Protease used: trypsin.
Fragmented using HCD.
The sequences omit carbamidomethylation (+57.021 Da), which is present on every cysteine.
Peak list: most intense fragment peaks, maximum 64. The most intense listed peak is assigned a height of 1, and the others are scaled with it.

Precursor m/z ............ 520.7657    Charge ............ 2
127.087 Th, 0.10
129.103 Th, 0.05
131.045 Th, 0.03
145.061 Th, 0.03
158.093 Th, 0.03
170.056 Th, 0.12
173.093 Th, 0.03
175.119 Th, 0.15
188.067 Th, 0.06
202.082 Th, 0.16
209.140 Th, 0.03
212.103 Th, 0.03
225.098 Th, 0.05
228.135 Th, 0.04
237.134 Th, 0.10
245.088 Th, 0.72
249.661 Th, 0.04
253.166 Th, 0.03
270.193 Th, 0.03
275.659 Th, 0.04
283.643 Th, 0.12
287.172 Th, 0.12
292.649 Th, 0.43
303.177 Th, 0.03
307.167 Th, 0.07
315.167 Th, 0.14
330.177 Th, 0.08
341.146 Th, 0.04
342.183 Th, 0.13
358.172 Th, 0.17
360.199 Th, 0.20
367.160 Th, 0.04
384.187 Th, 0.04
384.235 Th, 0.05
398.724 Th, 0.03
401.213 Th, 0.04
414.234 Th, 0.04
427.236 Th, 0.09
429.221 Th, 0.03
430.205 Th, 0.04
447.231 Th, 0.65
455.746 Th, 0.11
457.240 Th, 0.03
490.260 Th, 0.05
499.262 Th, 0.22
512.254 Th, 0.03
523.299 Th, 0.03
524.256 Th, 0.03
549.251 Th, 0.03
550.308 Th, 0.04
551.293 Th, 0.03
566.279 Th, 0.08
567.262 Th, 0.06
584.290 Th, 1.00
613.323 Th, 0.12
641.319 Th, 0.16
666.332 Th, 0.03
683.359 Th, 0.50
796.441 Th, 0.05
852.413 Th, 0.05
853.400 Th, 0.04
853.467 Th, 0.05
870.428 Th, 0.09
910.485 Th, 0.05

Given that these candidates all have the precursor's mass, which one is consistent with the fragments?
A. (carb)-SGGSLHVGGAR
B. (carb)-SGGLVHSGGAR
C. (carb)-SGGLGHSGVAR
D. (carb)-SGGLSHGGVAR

Candidate B, (carb)-SGGLVHSGGAR. How many b and y ions does each candidate match? 12 for A, 19 for B, 13 for C and 13 for D.

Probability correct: 99%
Annotation: 131.045 = b1 | 145.061 = int. SG | 158.093 = y1-NH3 | 170.056 = b2-H2O | 175.119 = y1 | 188.067 = b2 | 202.082 = int. SGG | 209.140 = int. VH-CO | 225.098 = int. HS | 228.135 = int. GGL | 237.134 = int. VH | 245.088 = b3 | 283.643 = y6-H2O++ | 292.649 = y6++ | 303.177 = y3 | 330.177 = a4 | 342.183 = y7++ | 358.172 = b4 | 360.199 = y4 | 398.724 = y8++ | 427.236 = y9++ | 429.221 = y5-H2O | 430.205 = y5-NH3 | 447.231 = y5 | 455.746 = y10++ | 457.240 = b5 | 512.254 = prec-NH3++ | 566.279 = y6-H2O | 567.262 = y6-NH3 | 584.290 = y6 | 666.332 = y7-NH3 | 683.359 = y7 | 796.441 = y8 | 853.467 = y9 | 910.485 = y10